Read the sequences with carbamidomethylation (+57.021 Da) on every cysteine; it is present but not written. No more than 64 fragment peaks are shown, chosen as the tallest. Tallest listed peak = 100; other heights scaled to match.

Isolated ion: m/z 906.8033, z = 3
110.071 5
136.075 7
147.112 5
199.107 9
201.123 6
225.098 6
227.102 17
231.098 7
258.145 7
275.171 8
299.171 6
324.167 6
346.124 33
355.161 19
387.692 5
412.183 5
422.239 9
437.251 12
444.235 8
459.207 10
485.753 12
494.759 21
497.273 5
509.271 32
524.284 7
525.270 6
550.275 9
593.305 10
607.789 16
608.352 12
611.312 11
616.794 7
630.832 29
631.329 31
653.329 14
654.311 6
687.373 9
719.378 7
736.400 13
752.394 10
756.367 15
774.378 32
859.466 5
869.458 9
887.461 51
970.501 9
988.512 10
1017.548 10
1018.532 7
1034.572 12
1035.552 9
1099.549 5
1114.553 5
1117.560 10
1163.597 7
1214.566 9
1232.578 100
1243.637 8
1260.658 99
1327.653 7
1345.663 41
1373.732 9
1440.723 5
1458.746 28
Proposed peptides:
1. HSVLSSYLTEDILPEQGLQVSFQK [high]
PTMs: none; Molecular formula: C122H192N30O40; Precursor mass error: -1.2 ppm; Share of listed intensity explained: 94%; Residues whose order the peaks leave open: H1-S2, Q16-L18, Q19-V20
Identified fragments:
110.071	imm H
136.075	imm Y
147.112	y1
199.107	int PE-CO
201.123	int LS
225.098	b2
227.102	int PE
231.098	int TE
258.145	y2-NH3
275.171	y2
299.171	int QGL
324.167	b3
346.124	int TED
355.161	int PEQ
387.692	b7++
412.183	int PEQG
422.239	y3
437.251	b4
444.235	b8++
459.207	int LTED
485.753	b9-H2O++
494.759	b9++
509.271	y4
524.284	b5
525.270	int PEQGL
550.275	b10-H2O++
593.305	b6-H2O
607.789	b11-H2O++
611.312	b6
616.794	b11++
630.832	y11++
631.329	y11++ 13C
653.329	int PEQGLQ
687.373	y12++
719.378	y6-NH3
736.400	y6
756.367	b7-H2O
774.378	b7
859.466	a8
869.458	b8-H2O
887.461	b8
970.501	b9-H2O
988.512	b9
1017.548	y9-NH3
1034.572	y9
1099.549	b10-H2O
1117.560	b10
1163.597	y10
1214.566	b11-H2O
1232.578	b11
1243.637	y11-NH3
1260.658	y11
1327.653	b12-H2O
1345.663	b12
1373.732	y12
1440.723	b13-H2O
1458.746	b13

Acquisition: The sample: run type: standard. The spectra were recorded with HCD fragmentation. These are synthetic peptides, not a digest.